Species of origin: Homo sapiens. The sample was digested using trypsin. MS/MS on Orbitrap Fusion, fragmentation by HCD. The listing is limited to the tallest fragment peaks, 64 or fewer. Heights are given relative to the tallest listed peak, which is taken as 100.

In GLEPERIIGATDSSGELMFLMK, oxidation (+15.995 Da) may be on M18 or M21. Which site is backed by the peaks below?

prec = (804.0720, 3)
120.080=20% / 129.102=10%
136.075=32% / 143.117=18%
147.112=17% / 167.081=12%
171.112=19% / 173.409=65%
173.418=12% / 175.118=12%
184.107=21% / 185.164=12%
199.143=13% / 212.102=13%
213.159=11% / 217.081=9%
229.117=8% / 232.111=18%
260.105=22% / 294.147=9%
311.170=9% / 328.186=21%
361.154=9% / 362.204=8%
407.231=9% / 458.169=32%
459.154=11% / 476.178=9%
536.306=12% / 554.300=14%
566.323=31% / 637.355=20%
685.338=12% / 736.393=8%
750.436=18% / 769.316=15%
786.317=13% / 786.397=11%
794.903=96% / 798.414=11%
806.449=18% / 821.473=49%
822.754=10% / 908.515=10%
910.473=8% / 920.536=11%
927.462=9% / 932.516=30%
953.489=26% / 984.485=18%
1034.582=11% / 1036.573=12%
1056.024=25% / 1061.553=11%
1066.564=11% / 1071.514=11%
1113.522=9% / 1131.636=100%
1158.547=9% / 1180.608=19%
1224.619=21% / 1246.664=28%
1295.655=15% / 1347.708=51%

M21 is the modified position, so the peptide reads GLEPERIIGATDSSGELMFLM(+15.99)K. Supporting ion data: y(2) at 294.147, y(3) at 407.231 and y(4) at 554.300. Fit: M21, not M18.

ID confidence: near certain
Matched peaks:
  120.08 imm(F)
  129.10 y(1)-H2O
  143.12 a(2)
  147.11 y(1)
  171.11 b(2)
  294.15 y(2)
  407.23 y(3)
  554.30 y(4)
  685.34 y(5)
  798.41 y(6)
  908.52 b(8)
  927.46 y(7)
  984.49 y(8)
  1036.57 b(10)
  1056.02 y(19)^2
  1071.51 y(9)
  1158.55 y(10)
Likely interfering peptide: QMTDPNVALTFLEK (2+), giving b(2) 260.11, b(3) 361.15, b(4) 476.18, y(4) 536.31, y(5) 637.36, y(6) 750.44, y(7) 821.47, y(8) 920.54, y(9) 1034.58, y(10) 1131.64, y(11) 1246.66, y(12) 1347.71